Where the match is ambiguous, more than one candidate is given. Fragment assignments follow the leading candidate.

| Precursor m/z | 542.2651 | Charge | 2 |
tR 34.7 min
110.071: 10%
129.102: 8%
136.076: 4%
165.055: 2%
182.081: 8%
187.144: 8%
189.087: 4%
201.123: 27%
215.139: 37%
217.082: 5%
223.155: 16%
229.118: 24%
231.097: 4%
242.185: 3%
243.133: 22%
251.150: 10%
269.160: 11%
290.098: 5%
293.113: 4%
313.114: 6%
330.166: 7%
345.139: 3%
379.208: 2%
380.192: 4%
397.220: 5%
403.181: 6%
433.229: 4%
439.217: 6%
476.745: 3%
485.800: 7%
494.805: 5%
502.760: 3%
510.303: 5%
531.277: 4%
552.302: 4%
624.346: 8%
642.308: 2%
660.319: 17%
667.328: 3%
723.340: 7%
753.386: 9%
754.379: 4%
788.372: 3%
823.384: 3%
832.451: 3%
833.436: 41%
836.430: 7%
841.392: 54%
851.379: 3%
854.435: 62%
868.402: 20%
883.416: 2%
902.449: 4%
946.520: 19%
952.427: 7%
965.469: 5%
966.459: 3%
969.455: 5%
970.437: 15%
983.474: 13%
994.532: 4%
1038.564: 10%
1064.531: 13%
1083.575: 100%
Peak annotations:
  136.076 Y immonium
  182.081 y(1)
  215.139 a(2)
  243.133 b(2)
  290.098 int(SSD)
  293.113 y(2)-18
  330.166 b(3)
  403.181 int(SSDL)
  439.217 y(3)
  552.302 y(4)
  667.328 y(5)
  823.384 y(7)-18
  841.392 y(7)
  902.449 b(8)
  952.427 y(8)-18
  970.437 y(8)
Leading candidate: LESSDLKEY
Chance of being right: 0.99
Not ruled out: none
Modified residues: none | Calculated monoisotopic mass: 1082.5132 Da | Precursor error: +2.3 ppm | Matched intensity: 26% | Bonds covered: 7 of 8 | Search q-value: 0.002 | Organism: Homo sapiens | Measured neutral mass: 1082.516 Da | Stretches of unproven order: K7-E8

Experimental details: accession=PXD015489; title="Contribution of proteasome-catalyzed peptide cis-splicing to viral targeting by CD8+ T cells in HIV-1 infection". The biological material was derived from Homo sapiens. The study asks whether proteasome-catalyzed peptide cis-splicing generates HLA class I-bound HIV-1 epitopes on infected cells. HLA-I peptides were immunoprecipitated from HIV-1-infected and uninfected human cell lines (C8166 T cells and CD4.221 single HLA allele transfectants) and sequenced de novo by LC-MS/MS to find spliced viral peptides. Sample conditions: strain: C8166; material: T cell line cells; treatment: HIV-1 IIIB infection; extract: HLA class I-bound peptides (W6/32 immunoprecipitation). Enzyme field: none; sample not digested. Tandem mass spectra were obtained on Orbitrap Fusion Lumos.